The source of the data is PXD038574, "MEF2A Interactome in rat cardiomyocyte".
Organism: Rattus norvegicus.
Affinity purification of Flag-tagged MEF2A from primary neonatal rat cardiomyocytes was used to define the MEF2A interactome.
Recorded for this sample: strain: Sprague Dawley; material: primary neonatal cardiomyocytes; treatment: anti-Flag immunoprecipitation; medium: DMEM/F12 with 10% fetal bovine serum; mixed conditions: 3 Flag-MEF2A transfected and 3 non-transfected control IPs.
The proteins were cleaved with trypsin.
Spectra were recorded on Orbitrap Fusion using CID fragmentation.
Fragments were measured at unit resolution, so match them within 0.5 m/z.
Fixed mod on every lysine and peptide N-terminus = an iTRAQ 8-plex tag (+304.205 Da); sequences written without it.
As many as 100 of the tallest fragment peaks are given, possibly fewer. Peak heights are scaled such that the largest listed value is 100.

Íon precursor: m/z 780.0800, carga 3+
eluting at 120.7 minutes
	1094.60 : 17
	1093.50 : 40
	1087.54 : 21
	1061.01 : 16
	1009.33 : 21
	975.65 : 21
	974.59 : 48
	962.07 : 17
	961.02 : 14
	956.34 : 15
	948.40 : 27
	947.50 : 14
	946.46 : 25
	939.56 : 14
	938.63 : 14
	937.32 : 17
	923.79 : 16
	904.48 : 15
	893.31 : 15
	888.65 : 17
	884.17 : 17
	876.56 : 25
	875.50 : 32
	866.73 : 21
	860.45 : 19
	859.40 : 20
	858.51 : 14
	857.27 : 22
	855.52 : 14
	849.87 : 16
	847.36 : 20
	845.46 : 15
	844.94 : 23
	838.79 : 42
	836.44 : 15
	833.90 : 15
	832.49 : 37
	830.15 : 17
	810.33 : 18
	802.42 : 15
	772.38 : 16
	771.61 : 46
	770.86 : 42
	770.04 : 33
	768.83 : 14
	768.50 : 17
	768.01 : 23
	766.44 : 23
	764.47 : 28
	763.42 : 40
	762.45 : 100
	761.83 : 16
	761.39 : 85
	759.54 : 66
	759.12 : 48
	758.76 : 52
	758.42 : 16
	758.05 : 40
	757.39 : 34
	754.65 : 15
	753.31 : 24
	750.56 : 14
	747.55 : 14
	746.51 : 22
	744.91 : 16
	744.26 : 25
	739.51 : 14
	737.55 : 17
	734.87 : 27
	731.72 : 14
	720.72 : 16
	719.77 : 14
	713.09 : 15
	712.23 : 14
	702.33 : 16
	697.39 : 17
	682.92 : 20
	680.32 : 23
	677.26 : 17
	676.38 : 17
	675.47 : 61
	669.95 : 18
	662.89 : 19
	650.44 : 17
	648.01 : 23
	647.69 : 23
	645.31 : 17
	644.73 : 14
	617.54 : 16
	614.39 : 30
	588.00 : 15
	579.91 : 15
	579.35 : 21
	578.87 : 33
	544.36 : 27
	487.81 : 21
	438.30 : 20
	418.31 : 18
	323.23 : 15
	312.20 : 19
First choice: LGNTQGVISAFSTIM[Oxidation]SVHR
Estimated confidence: 99%
Modified residues: oxidation on M15
Chemical formula: C94[13C]7H168N29[15N]O31S
Calculated mass: 2337.2418 Da
Mass error: -10.1 ppm
Intensity explained: 19%
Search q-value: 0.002
Neutral mass: 2337.218 Da
Fragment ions:
312.20 y2
418.31 b1
578.87 b9-18^2+
588.00 b9^2+
645.31 y5
682.92 y12^2+
758.42 y6
761.39 y14^2+
859.40 y7
875.50 b6 or y16^2+
946.46 y8
947.50 y8 isotope
961.02 y18^2+
974.59 b7
975.65 b7 isotope
1093.50 y9
1094.60 y9 isotope